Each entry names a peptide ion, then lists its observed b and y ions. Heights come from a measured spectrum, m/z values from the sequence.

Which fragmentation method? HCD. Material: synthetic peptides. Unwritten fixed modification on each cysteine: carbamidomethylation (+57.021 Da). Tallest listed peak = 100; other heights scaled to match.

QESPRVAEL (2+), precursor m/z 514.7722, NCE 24
132.102	80	y1
258.108	44	b2
261.145	21	y2
332.182	7	y3
342.706	16	y6^2
345.140	10	b3
386.222	12	y7^2
431.250	4	y4
449.225	26	b8^2
587.351	8	y5
598.294	1	b5
684.404	49	y6
697.363	3	b6
768.400	12	b7
771.436	100	y7
897.442	18	b8
900.479	12	y8

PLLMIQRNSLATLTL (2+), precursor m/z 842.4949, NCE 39
132.102	12	y1
211.144	100	b2
233.150	25	y2
324.228	57	b3
455.269	19	b4
483.781	6	b8^2
527.297	21	b9^2
568.353	3	b5
852.512	5	b7
966.555	6	b8
1053.587	10	b9
1116.637	8	y10
1166.671	7	b10
1229.721	8	y11
1237.708	10	b11
1338.756	9	b12
1360.762	13	y12
1473.846	11	y13

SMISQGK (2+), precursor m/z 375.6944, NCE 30
147.113	32	y1
204.134	35	y2
219.080	24	b2
266.658	1	y5^2
332.193	18	y3
419.225	88	y4
532.309	100	y5
663.349	6	y6

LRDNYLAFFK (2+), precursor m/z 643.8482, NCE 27
147.113	38	y1
270.192	3	b2
294.181	56	y2
385.219	4	b3
388.208	3	b6^2
423.727	8	b7^2
441.250	24	y3
497.261	7	b8^2
499.262	3	b4
512.287	14	y4
587.306	2	y9^2
625.371	3	y5
662.326	8	b5
775.410	19	b6
788.434	1	y6
846.447	73	b7
902.477	4	y7
993.515	100	b8
1017.504	10	y8
1140.584	45	b9

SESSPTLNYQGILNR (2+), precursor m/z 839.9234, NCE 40
175.119	97	y1
217.082	100	b2
289.162	20	y2
304.114	17	b3
402.246	35	y3
515.330	28	y4
572.352	72	y5
700.410	42	y6
863.473	55	y7
977.516	77	y8
1090.600	33	y9
1191.648	21	y10
1288.701	57	y11
1375.733	11	y12

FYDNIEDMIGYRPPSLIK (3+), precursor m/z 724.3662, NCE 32
147.113	39	y1
260.197	24	y2
311.139	43	b2
373.281	5	y3
426.166	29	b3
460.313	1	y4
487.295	1	y8^2
515.806	13	y9^2
540.209	13	b4
557.366	2	y5
572.348	10	y10^2
637.868	28	y11^2
653.293	10	b5
654.419	35	y6
695.382	33	y12^2
759.903	100	y13^2
810.520	17	y7
816.445	33	y14^2
873.466	29	y15^2
930.980	83	y16^2
973.583	11	y8
1012.512	17	y17^2
1030.604	68	y9
1143.688	22	y10
1274.729	11	y11
1389.756	11	y12
1518.798	10	y13

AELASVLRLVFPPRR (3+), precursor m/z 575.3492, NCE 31
175.119	42	y1
201.087	100	b2
263.166	26	y4^2
314.171	36	b3
331.220	1	y2
336.701	15	y5^2
385.208	8	b4
420.751	14	b8^2
428.273	10	y3
442.777	1	y7^2
472.240	2	b5
477.293	5	b9^2
520.827	4	y8^2
525.326	36	y4
526.827	2	b10^2
577.369	13	y9^2
600.361	1	b11^2
626.904	13	y10^2
670.420	60	y11^2
672.394	15	y5
705.938	96	y12^2
762.480	84	y13^2
771.462	1	y6
775.464	4	b14^2
827.002	10	y14^2
840.494	2	b8
884.547	1	y7
953.578	5	b9
1052.646	7	b10
1199.715	5	b11

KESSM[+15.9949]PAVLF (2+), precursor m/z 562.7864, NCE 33
166.086	73	y1
258.145	2	b2
279.170	54	y2
290.126	12	b5^2
338.652	18	b6^2
345.177	2	b3
374.171	54	b7^2
423.705	5	b8^2
432.209	2	b4
546.329	4	y5
579.244	79	b5
747.334	42	b7
846.403	100	b8
959.487	22	b9

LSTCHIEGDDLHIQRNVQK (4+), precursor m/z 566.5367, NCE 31
147.113	33	y1
201.123	30	b2
275.171	7	y2
443.267	3	y7^2
488.283	4	y4
511.796	6	y8^2
568.338	30	y9^2
599.261	11	b5
601.315	23	y15^3
625.852	8	y10^2
654.659	15	y16^3
688.341	47	y17^3
706.345	16	b18^3
711.876	18	y12^2
712.345	20	b6
717.352	100	y18^3
772.442	7	y6
776.397	35	y13^2
832.939	27	y14^2
885.526	7	y7
901.469	16	y15^2
981.484	5	y16^2

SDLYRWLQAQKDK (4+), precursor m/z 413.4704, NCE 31
147.113	29	y1
203.066	33	b2
262.140	29	y2
390.235	24	y3
445.910	19	y10^3
483.605	28	y11^3
518.293	18	y4
521.947	7	y12^3
586.830	21	y9^2
589.330	52	y5
668.362	100	y10^2
717.389	18	y6

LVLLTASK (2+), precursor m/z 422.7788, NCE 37
147.113	29	y1
213.160	75	b2
234.145	100	y2
260.160	1	y5^2
305.182	66	y3
326.244	7	b3
406.230	100	y4
519.314	46	y5
632.398	62	y6
731.466	11	y7

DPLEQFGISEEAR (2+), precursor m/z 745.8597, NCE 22
175.119	5	y1
213.087	14	b2
246.156	12	y2
326.171	37	b3
375.199	9	y3
454.727	1	y8^2
455.214	71	b4
504.241	11	y4
518.757	4	y9^2
583.272	52	b5
583.278	52	y10^2
591.273	67	y5
639.820	15	y11^2
688.346	23	y12^2
704.357	16	y6
730.341	57	b6
761.379	100	y7
787.362	15	b7
900.446	32	b8
908.447	81	y8
987.478	7	b9
1036.506	83	y9
1116.521	2	b10
1165.548	53	y10
1245.563	4	b11
1278.632	11	y11
1316.600	3	b12

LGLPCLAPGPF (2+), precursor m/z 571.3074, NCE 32
171.113	2	b2
263.139	100	y2
284.197	4	b3
320.160	25	y3
417.213	84	y4
488.250	30	y5
541.280	11	b5
654.364	4	b6
725.401	12	b7
858.418	5	y8
879.476	17	b9